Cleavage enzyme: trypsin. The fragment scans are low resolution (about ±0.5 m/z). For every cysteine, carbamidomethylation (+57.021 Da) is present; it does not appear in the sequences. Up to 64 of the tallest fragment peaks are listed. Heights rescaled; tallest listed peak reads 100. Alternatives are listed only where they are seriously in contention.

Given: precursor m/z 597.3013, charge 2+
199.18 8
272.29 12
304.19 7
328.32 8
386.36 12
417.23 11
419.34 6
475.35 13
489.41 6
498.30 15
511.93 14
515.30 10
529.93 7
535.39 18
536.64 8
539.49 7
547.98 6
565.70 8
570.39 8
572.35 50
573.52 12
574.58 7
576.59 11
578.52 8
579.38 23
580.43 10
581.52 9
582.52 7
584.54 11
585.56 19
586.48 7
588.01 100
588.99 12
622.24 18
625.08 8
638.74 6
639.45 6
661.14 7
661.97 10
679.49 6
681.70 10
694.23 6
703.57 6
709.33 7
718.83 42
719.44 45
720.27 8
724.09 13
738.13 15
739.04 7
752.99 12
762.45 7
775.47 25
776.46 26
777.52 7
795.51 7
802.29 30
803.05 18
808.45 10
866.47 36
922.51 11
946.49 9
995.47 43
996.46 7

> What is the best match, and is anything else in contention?
VVEFFGENPR
P(correct): 99%
Next best: none found

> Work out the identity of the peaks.
| m/z | ion |
|---|---|
| 588.01 | p-H2O++ |
| 572.35 | y5 |
| 719.44 | y6 |
| 995.47 | y8 |
| 866.47 | y7 |
| 498.30 | y4-NH3 or y8++ |
| 475.35 | b4 |
| 272.29 | y2 |
| 386.36 | y3 |
| 573.52 | y5 isotope |
| 922.51 | b8 |
| 515.30 | y4 |
| 808.45 | b7 |
| 720.27 | y6 isotope |
| 199.18 | b2 |
| 328.32 | b3 |
| 996.46 | y8 isotope |
| 547.98 | y9++ |
| 679.49 | b6 |

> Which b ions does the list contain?
b2, b3, b4, b6, b7 and b8.

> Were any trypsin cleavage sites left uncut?
There are none.

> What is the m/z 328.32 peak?
What appears at m/z 328.32 is b3, namely the first 3 residues (VVE), charge 1+.

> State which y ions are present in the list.
y2, y3, y4, y5, y6, y7, y8 and y9.